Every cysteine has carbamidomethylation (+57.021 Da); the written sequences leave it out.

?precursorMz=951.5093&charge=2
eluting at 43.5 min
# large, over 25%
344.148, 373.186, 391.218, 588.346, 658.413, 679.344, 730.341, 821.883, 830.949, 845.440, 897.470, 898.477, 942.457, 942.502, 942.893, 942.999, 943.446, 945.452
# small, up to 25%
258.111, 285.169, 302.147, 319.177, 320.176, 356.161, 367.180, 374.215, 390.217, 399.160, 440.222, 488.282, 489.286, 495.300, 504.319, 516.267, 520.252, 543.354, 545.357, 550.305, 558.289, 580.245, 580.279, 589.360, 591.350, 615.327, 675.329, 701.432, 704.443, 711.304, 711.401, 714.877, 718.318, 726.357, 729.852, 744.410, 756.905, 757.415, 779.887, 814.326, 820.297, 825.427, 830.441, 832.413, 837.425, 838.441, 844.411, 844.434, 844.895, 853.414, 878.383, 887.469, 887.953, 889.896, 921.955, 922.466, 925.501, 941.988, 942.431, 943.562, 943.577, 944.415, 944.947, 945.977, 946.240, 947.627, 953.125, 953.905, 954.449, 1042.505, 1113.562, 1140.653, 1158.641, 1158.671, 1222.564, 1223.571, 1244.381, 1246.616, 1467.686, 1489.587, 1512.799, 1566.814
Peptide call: KNFPQESQELILTAQR
Est. probability: 0.99
Modifications: none
Theoretical neutral mass: 1901.0007 Da
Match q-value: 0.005
Precursor neutral mass: 1901.004 Da
Order taken from the database: P4-Q5, S7-Q8, E9-L10, L12-T13, A14-R16
Peak assignments: 374.215 y3, 588.346 y5, 701.432 y6, 943.562 y8, 1158.641 y10, 1512.799 y13, 756.905 y13^2+, 830.441 y14^2+, 887.469 y15^2+, 390.217 b3, 615.327 b5, 285.169 y2-H2O, 1140.653 y10-H2O, 373.186 b3-NH3, 726.357 b6-H2O, 942.431 b8-NH3, 942.502 prec-H2O^2+, 942.999 prec-NH3^2+
Likely also present: DVEVHVEYADQQNINK [z=2] - 344.148 b3, 488.282 y4, 679.344 b6, 1222.564 y10

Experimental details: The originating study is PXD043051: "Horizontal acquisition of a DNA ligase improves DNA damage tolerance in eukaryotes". The sample was sourced from Adineta vaga. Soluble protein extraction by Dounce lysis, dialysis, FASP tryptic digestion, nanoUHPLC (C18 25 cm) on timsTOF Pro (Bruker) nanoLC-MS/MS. Recorded for this sample: material: whole animal soluble protein extract. The protease here was trypsin. Mass spectrometer: timsTOF Pro.